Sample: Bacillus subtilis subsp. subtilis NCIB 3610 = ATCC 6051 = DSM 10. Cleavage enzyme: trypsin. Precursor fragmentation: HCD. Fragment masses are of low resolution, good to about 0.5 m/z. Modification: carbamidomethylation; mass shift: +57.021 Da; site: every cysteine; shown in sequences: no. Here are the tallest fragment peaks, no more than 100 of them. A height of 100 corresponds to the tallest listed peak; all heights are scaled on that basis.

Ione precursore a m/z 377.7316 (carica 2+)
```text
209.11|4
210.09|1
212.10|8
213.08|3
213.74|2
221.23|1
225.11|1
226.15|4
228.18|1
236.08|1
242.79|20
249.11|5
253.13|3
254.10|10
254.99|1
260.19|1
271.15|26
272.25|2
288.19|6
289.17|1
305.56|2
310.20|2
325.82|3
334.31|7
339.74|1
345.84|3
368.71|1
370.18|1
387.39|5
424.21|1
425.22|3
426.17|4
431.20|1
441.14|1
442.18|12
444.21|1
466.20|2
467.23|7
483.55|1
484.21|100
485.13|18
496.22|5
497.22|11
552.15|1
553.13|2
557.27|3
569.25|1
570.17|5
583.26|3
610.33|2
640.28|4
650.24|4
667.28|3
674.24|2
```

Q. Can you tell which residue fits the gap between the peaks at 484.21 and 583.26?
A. They sit 99.05 apart, and that matches valine (V) (residue mass 99.07).

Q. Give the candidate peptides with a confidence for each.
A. NGVPVLR
Reliability: confident, 99%

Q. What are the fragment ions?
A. 242.79 y4++; 253.13 b3-H2O; 254.10 b3-NH3; 271.15 b3; 288.19 y2; 387.39 y3; 484.21 y4; 485.13 y4 isotope; 583.26 y5; 640.28 y6

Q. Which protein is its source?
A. HPr kinase/phosphorylase (hprK, O34483), residues 105 to 111.

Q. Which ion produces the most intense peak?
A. m/z 484.21 is y4: the last 4 residues (PVLR), charge 1+.

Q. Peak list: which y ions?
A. y2, y3, y4, y5 and y6.